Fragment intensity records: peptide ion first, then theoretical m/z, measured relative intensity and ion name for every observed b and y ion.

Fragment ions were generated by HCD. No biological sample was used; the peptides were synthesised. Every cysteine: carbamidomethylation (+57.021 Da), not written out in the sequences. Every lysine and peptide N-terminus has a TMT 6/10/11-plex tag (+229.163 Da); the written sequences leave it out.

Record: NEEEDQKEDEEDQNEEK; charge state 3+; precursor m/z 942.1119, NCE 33
-----
344.213   0.11 "b1"
376.276   0.29 "y1"
473.256   0.16 "b2"
505.318   0.24 "y2"
602.298   0.14 "b3"
634.361   0.11 "y3"
666.346   0.15 "b7^2+"
730.867   0.22 "b8^2+"
748.404   0.14 "y4"
788.381   1.00 "b9^2+"
846.368   0.74 "b5"
852.902   0.24 "b10^2+"
876.462   0.48 "y5"
917.423   0.26 "b11^2+"
925.955   0.11 "y11^2+"
974.426   0.16 "b6"
974.937   0.92 "b12^2+"
989.984   0.68 "y12^2+"
991.489   0.17 "y6"
1038.966   0.14 "b13^2+"
1047.497   0.15 "y13^2+"
1095.987   0.11 "b14^2+"
1112.019   0.09 "y14^2+"
1120.532   0.10 "y7"
1160.509   0.15 "b15^2+"
1176.540   0.10 "y15^2+"
1225.030   0.14 "b16^2+"
1241.061   0.08 "y16^2+"
1249.575   0.30 "y8"
1364.601   0.08 "y9"
1493.644   0.04 "y10"
1575.754   0.02 "b9"
1948.866   0.02 "b12"
-----

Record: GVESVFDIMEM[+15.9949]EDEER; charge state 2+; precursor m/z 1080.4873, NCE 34
-----
175.119   0.48 "y1"
287.192   0.26 "b1"
304.162   0.41 "y2"
386.260   0.34 "b2"
433.204   0.76 "y3"
515.303   0.52 "b3"
548.231   0.21 "y4"
602.335   0.42 "b4"
677.274   0.08 "y5"
701.403   0.44 "b5"
824.309   0.07 "y6"
848.472   0.21 "b6"
953.352   0.02 "y7"
963.498   1.00 "b7"
1076.583   0.32 "b8"
1084.392   0.04 "y8"
1197.476   0.12 "y9"
1207.623   0.14 "b9"
1312.503   0.03 "y10"
1336.666   0.12 "b10"
1459.572   0.03 "y11"
1645.672   0.02 "y13"
-----

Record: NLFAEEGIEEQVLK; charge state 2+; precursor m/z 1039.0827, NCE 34
-----
344.213   0.73 "b1"
376.276   1.00 "y1"
457.297   0.75 "b2"
489.360   0.66 "y2"
588.428   0.30 "y3"
604.366   0.72 "b3"
675.403   0.41 "b4"
716.487   0.26 "y4"
804.445   0.47 "b5"
845.529   0.25 "y5"
933.488   0.41 "b6"
974.572   0.26 "y6"
990.509   0.31 "b7"
1087.656   0.06 "y7"
1103.593   0.25 "b8"
1144.677   0.34 "y8"
1232.636   0.18 "b9"
1273.720   0.20 "y9"
1361.679   0.15 "b10"
1402.763   0.15 "y10"
1473.800   0.21 "y11"
1489.737   0.14 "b11"
1588.806   0.09 "b12"
1620.868   0.13 "y12"
1701.890   0.06 "b13"
1733.952   0.05 "y13"
-----

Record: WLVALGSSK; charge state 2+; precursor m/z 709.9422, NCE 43
-----
376.276   0.23 "y1"
416.250   1.00 "b1"
463.308   0.19 "y2"
529.334   0.80 "b2"
550.340   0.16 "y3"
607.361   0.44 "y4"
628.402   0.46 "b3"
699.439   0.37 "b4"
720.445   0.25 "y5"
791.482   0.35 "y6"
812.523   0.10 "b5"
869.545   0.05 "b6"
890.551   0.17 "y7"
956.577   0.02 "b7"
1003.635   0.11 "y8"
-----

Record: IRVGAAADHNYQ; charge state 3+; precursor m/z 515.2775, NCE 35
-----
147.076   0.08 "y1"
250.181   0.02 "b2^2+"
310.140   0.06 "y2"
434.782   0.02 "b7^2+"
492.295   1.00 "b8^2+"
560.825   0.38 "b9^2+"
617.846   0.15 "b10^2+"
699.378   0.01 "b11^2+"
983.584   0.05 "b8"
-----